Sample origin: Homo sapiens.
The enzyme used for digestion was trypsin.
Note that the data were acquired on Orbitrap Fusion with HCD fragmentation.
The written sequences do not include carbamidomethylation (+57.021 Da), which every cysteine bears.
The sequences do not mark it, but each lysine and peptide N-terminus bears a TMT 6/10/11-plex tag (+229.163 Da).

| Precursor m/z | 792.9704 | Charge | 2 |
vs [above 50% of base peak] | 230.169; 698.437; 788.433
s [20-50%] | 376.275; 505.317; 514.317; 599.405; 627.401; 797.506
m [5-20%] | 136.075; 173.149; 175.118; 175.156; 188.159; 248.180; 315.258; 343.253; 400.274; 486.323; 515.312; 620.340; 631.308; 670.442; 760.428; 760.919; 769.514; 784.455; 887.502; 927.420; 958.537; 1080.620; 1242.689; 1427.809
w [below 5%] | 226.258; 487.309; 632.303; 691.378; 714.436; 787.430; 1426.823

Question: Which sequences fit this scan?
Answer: LGNLAVPADEK
Confidence in the match: 0.99

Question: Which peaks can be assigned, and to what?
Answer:
m/z 230.169: intact tag
m/z 788.433: y5
m/z 698.437: b5
m/z 797.506: b6
m/z 505.317: y2
m/z 514.317: b3
m/z 627.401: b4
m/z 376.275: y1
m/z 599.405: a4
m/z 343.253: b1
m/z 887.502: y6
m/z 315.258: a1
m/z 958.537: y7
m/z 1080.620: b9
m/z 769.514: a6
m/z 620.340: y3
m/z 400.274: b2
m/z 670.442: a5
m/z 1242.689: y10
m/z 486.323: a3
m/z 784.455: precursor-NH3²⁺
m/z 691.378: y4
m/z 487.309: y2-H2O

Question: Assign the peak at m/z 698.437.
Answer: Peak m/z 698.437 -> b5: the first 5 residues (LGNLA), charge 1+.

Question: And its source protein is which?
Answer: Alsin (ALS2, Q96Q42), residues 1282 to 1292.